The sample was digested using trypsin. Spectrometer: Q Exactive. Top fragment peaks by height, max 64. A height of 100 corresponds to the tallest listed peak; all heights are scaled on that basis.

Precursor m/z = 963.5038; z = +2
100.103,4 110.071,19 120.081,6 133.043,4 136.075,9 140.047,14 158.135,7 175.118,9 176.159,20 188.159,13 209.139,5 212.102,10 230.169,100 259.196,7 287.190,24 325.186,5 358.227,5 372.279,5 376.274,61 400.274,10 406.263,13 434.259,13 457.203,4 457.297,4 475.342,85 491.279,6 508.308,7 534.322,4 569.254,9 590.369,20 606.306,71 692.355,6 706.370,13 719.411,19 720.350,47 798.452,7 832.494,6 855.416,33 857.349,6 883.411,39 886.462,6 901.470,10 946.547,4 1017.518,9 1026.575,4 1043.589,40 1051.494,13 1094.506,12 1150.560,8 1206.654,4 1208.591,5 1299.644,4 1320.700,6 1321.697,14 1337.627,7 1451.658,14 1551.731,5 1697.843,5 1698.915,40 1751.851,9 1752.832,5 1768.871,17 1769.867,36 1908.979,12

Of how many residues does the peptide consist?
The peptide has 13 residues.

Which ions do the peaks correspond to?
{"376.274": "y1", "475.342": "y2", "590.369": "y3", "719.411": "y4", "832.494": "y5", "1043.589": "y7", "1206.654": "y8", "1320.700": "y9", "287.190": "b1", "434.259": "b2", "491.279": "b3", "606.306": "b4", "720.350": "b5", "883.411": "b6", "1094.506": "b8", "1451.658": "b11", "259.196": "a1", "406.263": "a2", "692.355": "a5", "855.416": "a6", "212.102": "internal-PN", "325.186": "internal-PNI", "569.254": "internal-PNIED", "120.081": "F immonium", "136.075": "Y immonium", "230.169": "whole tag"}

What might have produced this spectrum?
(tmt)-GFGDNYPNIEDVK(tmt), firm, 99%

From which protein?
VWFA domain-containing protein (NEMVEDRAFT_v1g207953, A7S7E3), residues 1301 to 1313.